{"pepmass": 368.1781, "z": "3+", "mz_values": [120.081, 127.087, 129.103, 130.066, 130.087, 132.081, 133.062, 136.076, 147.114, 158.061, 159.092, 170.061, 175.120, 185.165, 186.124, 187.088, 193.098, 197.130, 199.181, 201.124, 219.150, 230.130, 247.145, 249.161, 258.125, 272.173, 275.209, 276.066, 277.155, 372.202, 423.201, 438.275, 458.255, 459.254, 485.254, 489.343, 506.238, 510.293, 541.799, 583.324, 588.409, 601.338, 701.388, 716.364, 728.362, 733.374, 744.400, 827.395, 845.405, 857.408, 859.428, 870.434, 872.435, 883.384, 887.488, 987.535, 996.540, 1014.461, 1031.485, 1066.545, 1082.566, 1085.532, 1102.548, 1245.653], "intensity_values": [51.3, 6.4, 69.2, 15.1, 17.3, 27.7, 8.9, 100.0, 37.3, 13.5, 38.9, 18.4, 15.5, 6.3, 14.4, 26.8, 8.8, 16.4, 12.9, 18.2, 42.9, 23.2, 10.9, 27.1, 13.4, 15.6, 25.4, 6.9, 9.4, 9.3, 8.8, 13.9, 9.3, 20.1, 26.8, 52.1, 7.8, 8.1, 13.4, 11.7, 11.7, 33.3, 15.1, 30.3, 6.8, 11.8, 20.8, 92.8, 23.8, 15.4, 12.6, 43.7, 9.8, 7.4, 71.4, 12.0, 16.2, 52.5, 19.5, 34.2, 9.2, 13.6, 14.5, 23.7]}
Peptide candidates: {"AWEDYYKK": "99%"}
Mods: none | Formula: C53H71N11O15 | Error: -0.6 ppm | Explained intensity: 41% | Backbone bonds with an ion: 7 of 7 | Species: Homo sapiens | Neutral mass: 1101.512 Da | Order taken from the database: none
Fragment assignments: 147.114 y1 +K, 275.209 y2 +K, 438.275 y3 +Y, 601.338 y4 +Y, 716.364 y5 +D, 845.405 y6 +E, 1031.485 y7 +W, 258.125 b2 +AW, 129.103 y1-H2O, 130.087 y1-NH3, 583.324 y4-H2O, 827.395 y6-H2O, 1014.461 y7-NH3, 230.130 a2, 136.076 Y immonium, 159.092 W immonium

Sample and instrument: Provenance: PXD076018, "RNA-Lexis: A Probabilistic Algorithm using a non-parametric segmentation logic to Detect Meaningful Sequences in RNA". Sample from Homo sapiens. Proteins were digested with trypsin. Run on Orbitrap Exploris 480. Multiply charged fragments may be listed at their singly charged m/z, since the data were charge-deconvoluted.